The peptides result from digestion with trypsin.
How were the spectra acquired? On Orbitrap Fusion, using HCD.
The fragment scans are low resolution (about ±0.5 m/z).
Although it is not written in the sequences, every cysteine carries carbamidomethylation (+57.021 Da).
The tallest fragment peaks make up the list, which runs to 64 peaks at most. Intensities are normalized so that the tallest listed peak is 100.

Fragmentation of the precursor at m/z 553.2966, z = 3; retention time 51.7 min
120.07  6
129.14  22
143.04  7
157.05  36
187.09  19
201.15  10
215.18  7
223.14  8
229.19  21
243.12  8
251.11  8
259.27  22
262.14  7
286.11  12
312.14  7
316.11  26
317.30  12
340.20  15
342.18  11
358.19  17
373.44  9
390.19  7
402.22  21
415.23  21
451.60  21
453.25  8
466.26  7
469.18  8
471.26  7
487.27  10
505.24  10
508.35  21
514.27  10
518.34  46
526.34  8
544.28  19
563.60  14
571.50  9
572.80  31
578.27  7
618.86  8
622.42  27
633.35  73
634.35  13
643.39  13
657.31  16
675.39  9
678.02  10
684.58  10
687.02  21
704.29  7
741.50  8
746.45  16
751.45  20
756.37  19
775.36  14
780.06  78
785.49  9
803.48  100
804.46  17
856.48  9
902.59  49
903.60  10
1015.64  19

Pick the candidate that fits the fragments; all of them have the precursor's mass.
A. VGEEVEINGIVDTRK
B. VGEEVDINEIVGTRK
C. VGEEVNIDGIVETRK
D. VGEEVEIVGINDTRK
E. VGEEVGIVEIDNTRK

D
Per candidate, the matched b and y ions number 15 for A, 12 for B, 14 for C, 21 for D and 19 for E.

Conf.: probable
Assignments:
803.48: y7
780.06: y14(2+)
633.35: y5
902.59: y8
157.05: b2
572.80: y10(2+)
622.42: y11(2+)
129.14: a2 or y1-H2O
415.23: b4
402.22: y7(2+)
687.02: y12(2+)
508.35: y9(2+)
751.45: y13(2+)
756.37: b7
1015.64: y9
804.46: y7 M+1
746.45: y6
634.35: y5 M+1
643.39: b6
286.11: b3
903.60: y8 M+1
514.27: b5
785.49: y7-H2O
618.86: b12-H2O(2+)